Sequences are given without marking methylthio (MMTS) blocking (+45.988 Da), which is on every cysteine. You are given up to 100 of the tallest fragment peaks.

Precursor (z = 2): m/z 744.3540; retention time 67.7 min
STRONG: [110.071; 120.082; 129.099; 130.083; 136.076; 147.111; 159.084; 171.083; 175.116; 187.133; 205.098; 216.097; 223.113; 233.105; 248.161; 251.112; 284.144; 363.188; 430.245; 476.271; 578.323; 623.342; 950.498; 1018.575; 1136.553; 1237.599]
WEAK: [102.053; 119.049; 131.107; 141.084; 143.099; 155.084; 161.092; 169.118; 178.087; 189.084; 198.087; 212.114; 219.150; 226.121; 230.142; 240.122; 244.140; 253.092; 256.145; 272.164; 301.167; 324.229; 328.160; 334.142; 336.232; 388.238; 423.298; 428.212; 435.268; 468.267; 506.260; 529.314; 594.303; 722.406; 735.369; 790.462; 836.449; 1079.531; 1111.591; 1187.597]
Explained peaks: y_1 +K at 147.11 | y_2 +T at 248.16 | y_3 +D at 363.19 | y_4 +I at 476.27 | y_5 +F at 623.34 | y_6 +V at 722.41 | y_7 +N at 836.45 | y_8 +N at 950.50 | y_9 +E at 1079.53 | y_10 +G at 1136.55 | y_11 +T at 1237.60 | b_3-H2O at 334.14 | internal-NNV at 328.16 | imm(E) at 102.05 | imm(F) at 120.08 | imm(Y) at 136.08
First choice: YSTGENNVFIDTK [99%]
Chemical formula: C65H98N16O24
Monoisotopic mass: 1486.6940 Da
Intensity explained: 40%
Bonds covered: 11 of 12
Neutral mass: 1486.693 Da

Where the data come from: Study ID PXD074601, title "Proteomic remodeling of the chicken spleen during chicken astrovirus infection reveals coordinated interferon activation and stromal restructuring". The sample material stems from Gallus gallus. Sample details: strain: specific-pathogen-free White Leghorn; material: spleen; time: 4 days post-infection. The protease used was trypsin. Spectra from Q Exactive.